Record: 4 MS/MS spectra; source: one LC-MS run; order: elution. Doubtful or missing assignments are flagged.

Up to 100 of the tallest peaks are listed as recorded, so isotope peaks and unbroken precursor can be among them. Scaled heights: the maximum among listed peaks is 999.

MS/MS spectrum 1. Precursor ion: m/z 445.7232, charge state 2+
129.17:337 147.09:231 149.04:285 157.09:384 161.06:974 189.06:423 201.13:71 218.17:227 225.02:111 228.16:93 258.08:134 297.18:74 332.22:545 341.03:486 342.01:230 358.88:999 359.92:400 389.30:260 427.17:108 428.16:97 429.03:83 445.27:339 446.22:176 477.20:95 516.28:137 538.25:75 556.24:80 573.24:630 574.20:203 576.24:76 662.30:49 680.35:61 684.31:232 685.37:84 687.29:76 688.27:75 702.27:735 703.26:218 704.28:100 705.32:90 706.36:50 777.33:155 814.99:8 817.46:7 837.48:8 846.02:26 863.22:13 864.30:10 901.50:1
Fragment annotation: 147.09: y1 | 218.17: y2 | 332.22: y3 | 516.28: y5 | 573.24: y6 | 702.27: y7 | 189.06: b2 | 129.17: y1-H2O | 201.13: y2-NH3 | 556.24: y6-NH3 | 684.31: y7-H2O | 161.06: a2 | 574.20: y6 13C | 703.26: y7 13C
Candidate peptides:
* GMEGAINAK, 98%
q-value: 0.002

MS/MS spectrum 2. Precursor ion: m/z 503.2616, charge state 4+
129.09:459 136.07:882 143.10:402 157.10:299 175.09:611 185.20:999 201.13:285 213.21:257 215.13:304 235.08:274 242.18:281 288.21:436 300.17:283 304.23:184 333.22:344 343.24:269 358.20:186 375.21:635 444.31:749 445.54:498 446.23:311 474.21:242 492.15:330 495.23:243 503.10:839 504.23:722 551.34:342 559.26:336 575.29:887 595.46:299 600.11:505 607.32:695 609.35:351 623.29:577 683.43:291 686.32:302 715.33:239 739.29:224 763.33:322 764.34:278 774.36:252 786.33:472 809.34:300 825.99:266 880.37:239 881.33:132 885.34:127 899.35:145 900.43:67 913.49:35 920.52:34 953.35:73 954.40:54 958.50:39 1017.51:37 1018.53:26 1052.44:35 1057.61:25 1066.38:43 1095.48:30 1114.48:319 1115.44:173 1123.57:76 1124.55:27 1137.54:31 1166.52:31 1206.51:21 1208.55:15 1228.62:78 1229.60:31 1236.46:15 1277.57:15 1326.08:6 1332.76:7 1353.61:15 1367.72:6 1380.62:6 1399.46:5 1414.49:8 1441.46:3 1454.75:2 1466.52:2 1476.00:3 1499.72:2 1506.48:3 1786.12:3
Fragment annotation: 175.09: y1 | 333.22: y3 | 446.23: y4 | 609.35: y5 | 809.34: y7 | 880.37: y8 | 1017.51: y9 | 1114.48: y10 | 1228.62: y11 | 683.43: y12^2+ | 825.99: y15^2+ | 551.34: y15^3+ | 899.35: y16^2+ | 600.11: y16^3+ | 213.21: b2 | 157.10: y1-H2O | 215.13: y2-NH3 | 185.20: a2 | 774.36: b14-NH3^2+ or b14-H2O^2+ | 136.07: immonium Y | 881.33: y8 13C | 1018.53: y9 13C | 1115.44: y10 13C | 1229.60: y11 13C
Candidate peptides:
* VIFDVAHNPHAAEYLTGR, 98%
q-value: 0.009

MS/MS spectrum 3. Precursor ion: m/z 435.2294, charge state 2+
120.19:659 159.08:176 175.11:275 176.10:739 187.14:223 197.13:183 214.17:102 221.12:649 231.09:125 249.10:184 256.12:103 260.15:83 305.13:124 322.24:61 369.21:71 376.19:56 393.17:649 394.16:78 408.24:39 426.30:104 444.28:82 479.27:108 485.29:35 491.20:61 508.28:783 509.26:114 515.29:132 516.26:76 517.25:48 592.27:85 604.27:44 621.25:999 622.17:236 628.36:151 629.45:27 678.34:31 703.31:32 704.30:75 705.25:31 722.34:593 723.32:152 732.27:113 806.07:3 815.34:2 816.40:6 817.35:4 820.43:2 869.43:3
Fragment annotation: 175.11: y1 | 322.24: y2 | 393.17: y3 | 508.28: y4 | 621.25: y5 | 722.34: y6 | 249.10: b2 | 305.13: y2-NH3 | 376.19: y3-NH3 | 491.20: y4-NH3 | 604.27: y5-NH3 | 704.30: y6-H2O | 231.09: b2-H2O | 221.12: a2 | 426.30: p-H2O^2+ | 394.16: y3 13C | 509.26: y4 13C | 622.17: y5 13C | 723.32: y6 13C
Candidate peptides:
* FTIDAFR, 99%
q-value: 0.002

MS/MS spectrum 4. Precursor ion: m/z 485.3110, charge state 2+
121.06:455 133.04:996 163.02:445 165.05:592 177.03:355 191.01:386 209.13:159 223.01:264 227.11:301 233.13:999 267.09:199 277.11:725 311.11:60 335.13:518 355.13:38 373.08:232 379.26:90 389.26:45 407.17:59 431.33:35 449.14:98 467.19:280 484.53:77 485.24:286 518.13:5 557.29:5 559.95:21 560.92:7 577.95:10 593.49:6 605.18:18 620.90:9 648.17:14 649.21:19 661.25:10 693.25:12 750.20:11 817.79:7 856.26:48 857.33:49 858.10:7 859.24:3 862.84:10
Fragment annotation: none made
Candidate peptides: no reliable match

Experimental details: The protein sample was treated with trypsin for digestion. For these measurements the instrument was Orbitrap Fusion and fragmentation was done by HCD. Fragments were measured at unit resolution, so match them within 0.5 m/z.